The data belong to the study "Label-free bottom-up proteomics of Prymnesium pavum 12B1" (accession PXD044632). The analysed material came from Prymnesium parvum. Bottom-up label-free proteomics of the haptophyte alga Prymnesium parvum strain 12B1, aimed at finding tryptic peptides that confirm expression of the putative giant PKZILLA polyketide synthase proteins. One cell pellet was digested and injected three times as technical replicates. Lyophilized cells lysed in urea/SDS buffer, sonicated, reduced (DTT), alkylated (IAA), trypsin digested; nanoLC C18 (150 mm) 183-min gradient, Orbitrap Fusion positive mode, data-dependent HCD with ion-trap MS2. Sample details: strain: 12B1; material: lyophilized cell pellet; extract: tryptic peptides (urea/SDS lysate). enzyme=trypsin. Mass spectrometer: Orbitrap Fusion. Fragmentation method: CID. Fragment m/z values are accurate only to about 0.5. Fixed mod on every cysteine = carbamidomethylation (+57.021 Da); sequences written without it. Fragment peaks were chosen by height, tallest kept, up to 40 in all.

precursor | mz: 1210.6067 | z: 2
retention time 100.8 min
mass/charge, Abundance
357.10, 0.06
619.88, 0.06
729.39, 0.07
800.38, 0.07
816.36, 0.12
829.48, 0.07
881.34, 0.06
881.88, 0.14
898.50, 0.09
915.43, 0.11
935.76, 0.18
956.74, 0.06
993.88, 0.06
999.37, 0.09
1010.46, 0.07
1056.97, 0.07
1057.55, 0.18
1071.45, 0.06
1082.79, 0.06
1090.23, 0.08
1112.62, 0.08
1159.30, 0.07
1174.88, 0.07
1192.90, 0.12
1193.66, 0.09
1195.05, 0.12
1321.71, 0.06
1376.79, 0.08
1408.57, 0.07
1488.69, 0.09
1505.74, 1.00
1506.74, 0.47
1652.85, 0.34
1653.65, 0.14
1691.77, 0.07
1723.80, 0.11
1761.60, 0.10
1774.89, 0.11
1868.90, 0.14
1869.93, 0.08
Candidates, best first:
1) LALVDANAFPSQYNSVQQLGER (prob. 90%)
Formula: C106H166N30O35
Calculated mass: 2419.2132 Da
Precursor mass error: -5.9 ppm
Backbone bonds with an ion: 6 of 21
Protein: CobW C-terminal domain-containing protein (AB1Y20_021510, A0AB34JMG4)
Location: 166-187
Interpreted peaks: 829.48 = y7, 898.50 = b9-NH3 or y8-H2O, 915.43 = b9, 1321.71 = y11, 1408.57 = y12, 1488.69 = y13-NH3, 1505.74 = y13, 1506.74 = y13 isotope, 1652.85 = y14, 1723.80 = y15